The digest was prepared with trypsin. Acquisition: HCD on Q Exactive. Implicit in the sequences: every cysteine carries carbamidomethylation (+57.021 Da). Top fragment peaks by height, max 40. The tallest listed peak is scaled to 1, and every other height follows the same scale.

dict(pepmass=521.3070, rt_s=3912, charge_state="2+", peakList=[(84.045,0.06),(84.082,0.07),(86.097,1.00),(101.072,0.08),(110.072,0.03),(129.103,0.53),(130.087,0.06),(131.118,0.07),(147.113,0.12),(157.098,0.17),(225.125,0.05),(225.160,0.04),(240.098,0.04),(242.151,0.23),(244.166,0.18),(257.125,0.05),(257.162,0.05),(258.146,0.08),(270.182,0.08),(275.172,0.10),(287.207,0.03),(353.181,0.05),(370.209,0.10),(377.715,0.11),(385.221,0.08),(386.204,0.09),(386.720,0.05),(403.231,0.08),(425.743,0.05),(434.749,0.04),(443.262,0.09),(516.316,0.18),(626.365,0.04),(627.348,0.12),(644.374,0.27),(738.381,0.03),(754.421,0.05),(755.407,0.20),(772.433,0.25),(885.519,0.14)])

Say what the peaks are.
147.113: y1+ | 275.172: y2+ | 403.231: y3+ | 516.316: y4+ | 644.374: y5+ | 772.433: y6+ | 386.720: y6++ | 885.519: y7+ | 443.262: y7++ | 157.098: b2+ | 270.182: b3+ | 130.087: y1-NH3+ | 257.162: y2-H2O+ | 258.146: y2-NH3+ | 385.221: y3-H2O+ | 386.204: y3-NH3+ | 627.348: y5-NH3+ | 755.407: y6-NH3+ | 434.749: y7-NH3++ | 129.103: a2+ | 242.151: internal IQ | 257.125: internal QQ | 370.209: internal IQQ | 84.045: imm. Q-NH3 | 84.082: imm. K-NH3 | 86.097: imm. L/I | 101.072: imm. Q

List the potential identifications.
GVIQQLQQK (99%)

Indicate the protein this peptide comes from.
UDP-glucuronosyltransferase 1A1 (Ugt1a1, Q63886), residues 47 to 55 (shared; other genes: 1).

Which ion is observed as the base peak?
m/z 86.097 is due to imm. L/I, that is, the immonium ion of leucine or isoleucine.